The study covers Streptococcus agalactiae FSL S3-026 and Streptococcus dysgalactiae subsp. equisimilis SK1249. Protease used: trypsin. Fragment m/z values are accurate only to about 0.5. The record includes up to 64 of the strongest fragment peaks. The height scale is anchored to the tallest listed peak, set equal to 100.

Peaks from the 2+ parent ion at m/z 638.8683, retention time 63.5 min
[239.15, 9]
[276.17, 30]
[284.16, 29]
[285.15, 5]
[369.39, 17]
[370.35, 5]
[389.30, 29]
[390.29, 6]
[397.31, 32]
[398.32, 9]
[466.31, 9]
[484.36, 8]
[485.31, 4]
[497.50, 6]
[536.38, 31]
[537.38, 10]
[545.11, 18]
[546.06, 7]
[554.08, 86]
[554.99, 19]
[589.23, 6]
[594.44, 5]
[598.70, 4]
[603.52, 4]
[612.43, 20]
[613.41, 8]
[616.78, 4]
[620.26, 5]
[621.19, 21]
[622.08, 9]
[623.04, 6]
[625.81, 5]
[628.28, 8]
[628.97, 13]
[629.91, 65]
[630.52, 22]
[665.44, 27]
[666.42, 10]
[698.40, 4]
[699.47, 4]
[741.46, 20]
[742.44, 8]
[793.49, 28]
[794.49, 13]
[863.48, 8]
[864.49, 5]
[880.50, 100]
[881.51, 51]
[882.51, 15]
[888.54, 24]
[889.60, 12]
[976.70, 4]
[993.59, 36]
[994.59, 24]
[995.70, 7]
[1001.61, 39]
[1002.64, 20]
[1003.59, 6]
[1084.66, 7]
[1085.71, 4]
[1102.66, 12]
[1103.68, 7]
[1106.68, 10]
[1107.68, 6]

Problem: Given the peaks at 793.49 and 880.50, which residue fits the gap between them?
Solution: The step is 87.01; serine (S) has residue mass 87.03 and matches it.

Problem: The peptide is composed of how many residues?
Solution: Peptide length = 11 residues.

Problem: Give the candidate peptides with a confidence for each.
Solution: VALLSQEFLTR, probability 99%

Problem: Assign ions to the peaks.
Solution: 276.17 = y2, 284.16 = b3, 369.39 = a4, 389.30 = y3, 390.29 = y3 isotope, 397.31 = b4, 398.32 = b4 isotope, 466.31 = b5-18, 484.36 = b5, 497.50 = y8^2, 536.38 = y4, 537.38 = y4 isotope, 554.08 = y9^2, 594.44 = b6-18, 612.43 = b6, 613.41 = b6 isotope, 629.91 = p-18^2, 665.44 = y5, 666.42 = y5 isotope, 741.46 = b7, 742.44 = b7 isotope, 793.49 = y6, 794.49 = y6 isotope, 863.48 = y7-17, 864.49 = y7-17 isotope, 880.50 = y7, 881.51 = y7 isotope, 888.54 = b8, 889.60 = b8 isotope, 993.59 = y8, 994.59 = y8 isotope, 1001.61 = b9, 1002.64 = b9 isotope, 1084.66 = b10-18, 1102.66 = b10, 1103.68 = b10 isotope, 1106.68 = y9, 1107.68 = y9 isotope